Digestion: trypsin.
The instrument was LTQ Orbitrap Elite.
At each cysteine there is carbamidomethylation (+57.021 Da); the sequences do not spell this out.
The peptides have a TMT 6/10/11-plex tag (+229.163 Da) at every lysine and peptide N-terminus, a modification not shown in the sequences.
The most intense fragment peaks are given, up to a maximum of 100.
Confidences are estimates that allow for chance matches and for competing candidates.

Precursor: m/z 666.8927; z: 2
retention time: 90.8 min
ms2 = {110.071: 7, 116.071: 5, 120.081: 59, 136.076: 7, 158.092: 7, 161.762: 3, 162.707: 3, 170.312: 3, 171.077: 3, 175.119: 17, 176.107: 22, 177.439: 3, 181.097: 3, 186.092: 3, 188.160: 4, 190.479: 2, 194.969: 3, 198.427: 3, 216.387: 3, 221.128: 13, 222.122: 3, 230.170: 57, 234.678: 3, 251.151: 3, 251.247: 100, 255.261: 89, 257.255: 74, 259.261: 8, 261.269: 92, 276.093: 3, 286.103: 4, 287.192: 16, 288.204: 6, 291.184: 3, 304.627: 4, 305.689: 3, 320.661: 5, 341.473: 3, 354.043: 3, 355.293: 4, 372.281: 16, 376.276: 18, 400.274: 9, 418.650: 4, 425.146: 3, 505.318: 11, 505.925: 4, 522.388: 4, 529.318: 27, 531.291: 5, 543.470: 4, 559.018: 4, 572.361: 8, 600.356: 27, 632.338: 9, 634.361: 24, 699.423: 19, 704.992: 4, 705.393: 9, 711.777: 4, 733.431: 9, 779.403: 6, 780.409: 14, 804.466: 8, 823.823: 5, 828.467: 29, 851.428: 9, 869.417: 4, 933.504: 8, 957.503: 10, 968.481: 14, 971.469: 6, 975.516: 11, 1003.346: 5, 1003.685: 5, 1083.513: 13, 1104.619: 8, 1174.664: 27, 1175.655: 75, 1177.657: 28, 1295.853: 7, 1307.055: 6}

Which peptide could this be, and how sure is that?
GIEAVEEK [almost certain, 99%]

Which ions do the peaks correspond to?
tag ion (230.17), b6 (828.47), b3 (529.32), b4 (600.36), y3 (634.36), b5 (699.42), y1 (376.28), b1 (287.19), a2 (372.28), y2 (505.32), b7 (957.50), y4 (733.43), b2 (400.27), y6 (933.50), y5 (804.47), a4 (572.36)

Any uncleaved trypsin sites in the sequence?
No, none.

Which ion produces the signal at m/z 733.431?
You are looking at y4 at m/z 733.431, which corresponds to the last 4 residues (VEEK), charge 1+.